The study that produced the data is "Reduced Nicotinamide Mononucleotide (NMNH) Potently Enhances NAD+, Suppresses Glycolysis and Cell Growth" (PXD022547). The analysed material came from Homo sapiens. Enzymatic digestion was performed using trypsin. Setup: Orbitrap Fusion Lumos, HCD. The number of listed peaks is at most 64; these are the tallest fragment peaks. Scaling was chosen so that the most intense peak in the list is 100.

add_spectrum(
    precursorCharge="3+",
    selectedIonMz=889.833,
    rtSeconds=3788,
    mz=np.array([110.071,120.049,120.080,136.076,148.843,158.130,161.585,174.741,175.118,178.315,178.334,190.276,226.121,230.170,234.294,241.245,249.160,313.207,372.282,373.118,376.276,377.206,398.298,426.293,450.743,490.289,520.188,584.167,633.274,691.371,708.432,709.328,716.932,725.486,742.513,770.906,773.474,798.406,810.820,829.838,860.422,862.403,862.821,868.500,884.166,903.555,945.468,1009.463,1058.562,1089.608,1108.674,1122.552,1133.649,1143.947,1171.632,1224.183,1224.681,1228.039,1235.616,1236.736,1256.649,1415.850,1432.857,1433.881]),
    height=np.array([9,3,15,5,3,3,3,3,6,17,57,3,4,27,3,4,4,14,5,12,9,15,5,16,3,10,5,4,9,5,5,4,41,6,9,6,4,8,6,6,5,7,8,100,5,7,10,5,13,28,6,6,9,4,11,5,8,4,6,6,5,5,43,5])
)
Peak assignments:
parent-64(3+) 868.50
y10 1432.86
y10(2+) 716.93
y16(2+) 1089.61
whole tag 230.17
b2-64 426.29
b1 377.21
immonium F 120.08
int. PC[Carbamidomethyl]D 373.12
b8-64 1171.63
b2 490.29
b6-64 945.47
y4 742.51
immonium H 110.07
int. PC[Carbamidomethyl]DFL 633.27
y1 376.28
b5-64 798.41
y13(2+) 903.56
b5 862.40
y8 1236.74
y4-17 725.49
y7 1108.67
b7 1122.55
b6 1009.46
int. PC[Carbamidomethyl]DF 520.19
parent-17(3+) 884.17
y11(2+) 773.47
Potential peptides:
- [TMT6plex]-M[Oxidation]IPC[Carbamidomethyl]DFLIPVQTQHPIRK[TMT6plex]: 0.99
Modifications: a TMT 6/10/11-plex tag on the N-terminus, oxidation on M1, carbamidomethylation on C4 and a TMT 6/10/11-plex tag on K18; Molecular formula: C115[13C]8H201N29[15N]2O30S2; Calculated mass: 2666.4806 Da; Matched intensity: 63%; Backbone bonds with an ion: 10 of 17; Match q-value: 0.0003; Species: Homo sapiens; Neutral mass: 2666.477 Da